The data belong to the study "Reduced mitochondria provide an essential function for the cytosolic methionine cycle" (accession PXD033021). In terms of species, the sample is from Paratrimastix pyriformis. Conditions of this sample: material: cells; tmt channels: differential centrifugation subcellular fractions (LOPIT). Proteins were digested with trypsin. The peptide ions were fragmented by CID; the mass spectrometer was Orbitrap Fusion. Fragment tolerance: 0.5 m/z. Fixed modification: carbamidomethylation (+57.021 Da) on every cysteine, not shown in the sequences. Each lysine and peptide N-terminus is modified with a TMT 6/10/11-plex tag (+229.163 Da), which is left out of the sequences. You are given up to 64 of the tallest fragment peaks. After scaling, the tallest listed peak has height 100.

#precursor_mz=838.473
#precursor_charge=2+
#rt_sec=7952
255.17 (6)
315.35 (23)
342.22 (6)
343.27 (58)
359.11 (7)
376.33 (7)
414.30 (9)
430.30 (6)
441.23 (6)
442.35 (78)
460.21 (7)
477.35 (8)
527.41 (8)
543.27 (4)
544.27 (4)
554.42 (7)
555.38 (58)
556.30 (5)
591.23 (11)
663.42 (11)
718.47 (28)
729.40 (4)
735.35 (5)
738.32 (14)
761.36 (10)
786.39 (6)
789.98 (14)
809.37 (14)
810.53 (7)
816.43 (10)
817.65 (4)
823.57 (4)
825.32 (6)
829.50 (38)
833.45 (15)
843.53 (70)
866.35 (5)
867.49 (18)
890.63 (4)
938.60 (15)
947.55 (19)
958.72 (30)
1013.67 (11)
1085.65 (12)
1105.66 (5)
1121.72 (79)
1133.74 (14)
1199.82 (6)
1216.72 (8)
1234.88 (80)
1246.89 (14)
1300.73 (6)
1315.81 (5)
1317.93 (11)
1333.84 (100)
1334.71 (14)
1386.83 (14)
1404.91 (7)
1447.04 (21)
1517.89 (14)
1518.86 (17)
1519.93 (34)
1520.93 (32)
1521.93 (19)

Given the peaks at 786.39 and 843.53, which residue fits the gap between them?
The match is glycine (G): gap 57.14, residue mass 57.02.

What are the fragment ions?
430.30  y4
543.27  y5 +L
729.40  y6 +W
786.39  y7 +G
843.53  y8 +G
958.72  y9 +D
1121.72  y10 +Y
1234.88  y11 +I
442.35  b2 +IV
555.38  b3 +I
718.47  b4 +Y
833.45  b5 +D
890.63  b6 +G
947.55  b7 +G
1133.74  b8 +W
1246.89  b9 +L
1404.91  b11 +SA
255.17  y2-NH3
825.32  y8-H2O
1216.72  y11-H2O
1386.83  b11-H2O
315.35  a1
414.30  a2
527.41  a3
1105.66  a8
343.27  y3 or b1
1333.84  y12 or b10
829.50  precursor-H2O++
556.30  b3 13C

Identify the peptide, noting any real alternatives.
IVIYDGGWLSAPR 99%

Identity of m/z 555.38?
mz=555.38; ion=b3; description=the first 3 residues (IVI), charge 1+

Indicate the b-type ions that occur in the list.
b2, b3, b4, b5, b6, b7, b8, b9 and b11.

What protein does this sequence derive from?
Sulfurtransferase (PAPYR_10709, A0ABQ8U5C7), residues 238 to 250.

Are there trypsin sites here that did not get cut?
No missed cleavages.